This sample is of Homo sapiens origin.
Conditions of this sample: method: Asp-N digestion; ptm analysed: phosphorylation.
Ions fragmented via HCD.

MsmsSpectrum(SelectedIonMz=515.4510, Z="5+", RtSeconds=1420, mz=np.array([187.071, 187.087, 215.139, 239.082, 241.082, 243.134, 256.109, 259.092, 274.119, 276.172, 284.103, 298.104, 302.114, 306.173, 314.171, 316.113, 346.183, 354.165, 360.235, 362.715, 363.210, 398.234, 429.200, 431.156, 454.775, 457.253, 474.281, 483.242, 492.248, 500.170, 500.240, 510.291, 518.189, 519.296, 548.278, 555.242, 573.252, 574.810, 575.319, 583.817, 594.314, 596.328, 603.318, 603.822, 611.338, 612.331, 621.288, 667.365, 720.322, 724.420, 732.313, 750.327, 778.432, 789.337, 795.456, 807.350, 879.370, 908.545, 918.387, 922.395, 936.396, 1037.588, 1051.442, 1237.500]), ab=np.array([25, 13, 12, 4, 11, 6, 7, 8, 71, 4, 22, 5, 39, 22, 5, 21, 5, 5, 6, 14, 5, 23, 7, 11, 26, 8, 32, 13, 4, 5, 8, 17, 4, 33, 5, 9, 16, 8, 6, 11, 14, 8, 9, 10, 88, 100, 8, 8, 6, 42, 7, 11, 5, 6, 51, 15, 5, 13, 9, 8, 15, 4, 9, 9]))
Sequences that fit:
- DWESFKEEEGIGEELAIHNRGK (prob. 0.99)
Mods: none | Elemental formula: C112H169N31O39 | Calculated monoisotopic mass: 2572.2194 Da | Precursor error: -0.3 ppm | Share of listed intensity explained: 80% | Bonds covered: 15 of 21 | Organism: Homo sapiens | Observed mass: 2572.219 Da
Fragment assignments:
ion	m/z
int EG	187.07
int EL-CO	215.14
int EE-H2O	241.08
int EL	243.13
int EE	259.09
a2	274.12
int FK	276.17
b2-H2O	284.10
int EEG-H2O	298.10
b2	302.11
y5^2	306.17
int ELA	314.17
int EEG	316.11
y3	360.24
y6^2	362.72
y7^2	398.23
int EEGI	429.20
b3	431.16
y8^2	454.78
y4-NH3	457.25
y4	474.28
int ESFK	492.25
y9-H2O^2	510.29
b4	518.19
y9^2	519.30
y10-H2O^2	574.81
y10^2	583.82
y5-NH3	594.31
y11-H2O^2	603.32
y11-H2O^2+i	603.82
y5	611.34
y11^2	612.33
y6	724.42
y7-NH3	778.43
y7	795.46
y8	908.55
b7	922.40
y9	1037.59
b8	1051.44
b10	1237.50